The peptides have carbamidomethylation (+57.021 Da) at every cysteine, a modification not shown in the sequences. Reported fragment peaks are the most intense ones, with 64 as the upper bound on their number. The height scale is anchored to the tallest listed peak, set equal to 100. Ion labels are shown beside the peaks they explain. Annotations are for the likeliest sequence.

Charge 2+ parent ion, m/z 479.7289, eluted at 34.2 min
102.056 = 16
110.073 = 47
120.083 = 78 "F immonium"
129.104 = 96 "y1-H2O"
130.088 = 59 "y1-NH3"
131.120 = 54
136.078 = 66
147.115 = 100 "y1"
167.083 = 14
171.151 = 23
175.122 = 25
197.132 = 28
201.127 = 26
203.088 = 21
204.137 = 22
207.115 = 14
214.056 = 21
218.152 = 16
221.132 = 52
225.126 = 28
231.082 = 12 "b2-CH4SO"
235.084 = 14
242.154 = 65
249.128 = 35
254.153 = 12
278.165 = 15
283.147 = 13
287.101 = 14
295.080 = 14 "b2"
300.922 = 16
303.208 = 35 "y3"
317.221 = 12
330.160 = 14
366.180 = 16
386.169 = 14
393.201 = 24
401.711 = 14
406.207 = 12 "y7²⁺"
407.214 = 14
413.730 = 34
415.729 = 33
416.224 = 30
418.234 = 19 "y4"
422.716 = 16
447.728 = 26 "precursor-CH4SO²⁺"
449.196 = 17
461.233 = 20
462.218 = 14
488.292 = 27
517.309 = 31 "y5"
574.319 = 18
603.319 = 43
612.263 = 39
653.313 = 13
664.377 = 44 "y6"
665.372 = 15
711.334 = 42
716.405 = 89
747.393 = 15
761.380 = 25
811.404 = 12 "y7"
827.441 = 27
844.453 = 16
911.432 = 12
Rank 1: M(+15.99)M(+15.99)FVDGVK, 99%
Mods: oxidation on M1 and oxidation on M2; Monoisotopic mass: 957.4300 Da; Precursor mass error: +13.8 ppm; Bonds covered: 6 of 7; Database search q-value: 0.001; Protein match: GTPase Obg (obgE, A0A2X0QI09); Protein's organism: Brochothrix thermosphacta; Precursor neutral mass: 957.443 Da; Stretches of unproven order: G6-V7

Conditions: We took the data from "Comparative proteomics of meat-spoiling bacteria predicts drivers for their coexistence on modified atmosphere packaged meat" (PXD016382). Conditions of this sample: material: bacterial cells; medium: meat simulation medium; time: exponential growth phase. Enzymatic digestion was performed using trypsin. Peptides were fragmented with HCD and the spectra were recorded on Q Exactive HF-X.